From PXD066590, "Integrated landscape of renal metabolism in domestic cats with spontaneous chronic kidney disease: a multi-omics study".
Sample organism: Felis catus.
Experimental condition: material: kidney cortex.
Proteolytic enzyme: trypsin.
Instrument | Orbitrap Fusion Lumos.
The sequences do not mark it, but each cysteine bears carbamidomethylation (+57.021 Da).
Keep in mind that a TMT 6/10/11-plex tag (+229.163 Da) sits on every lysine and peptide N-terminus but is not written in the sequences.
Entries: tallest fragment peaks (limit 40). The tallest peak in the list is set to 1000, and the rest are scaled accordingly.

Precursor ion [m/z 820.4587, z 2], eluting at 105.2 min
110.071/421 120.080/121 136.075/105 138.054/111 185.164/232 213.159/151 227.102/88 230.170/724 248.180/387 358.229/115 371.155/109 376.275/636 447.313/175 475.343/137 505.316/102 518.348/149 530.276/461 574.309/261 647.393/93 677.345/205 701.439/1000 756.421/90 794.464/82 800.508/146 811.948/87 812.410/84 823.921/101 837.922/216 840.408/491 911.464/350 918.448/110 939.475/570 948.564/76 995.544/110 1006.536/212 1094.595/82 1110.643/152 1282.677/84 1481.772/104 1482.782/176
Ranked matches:
1) QGDFYVPEVK - near certain
Modifications: only the fixed ones; Formula: C71[13C]8H120N14[15N]2O21; Theoretical neutral mass: 1638.9023 Da; Explained intensity: 57%; Backbone bonds with an ion: 7 of 9; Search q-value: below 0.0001; Protein: Testis expressed 264, ER-phagy receptor (TEX264, A0ABI8AQ65); Location: 209-218; Species: Felis catus; Measured neutral mass: 1638.903 Da; Order not shown by the fragments: G2-D3, P7-E8
Labelled peaks: [(120.080, "F immonium"), (136.075, "Y immonium"), (227.102, "internal-PE"), (230.170, "intact tag"), (358.229, "b1"), (376.275, "y1"), (475.343, "y2"), (530.276, "b3"), (677.345, "b4"), (701.439, "y4"), (800.508, "y5"), (811.948, "precursor-NH3++"), (812.410, "a5"), (840.408, "b5"), (939.475, "b6"), (1110.643, "y7"), (1282.677, "y9")]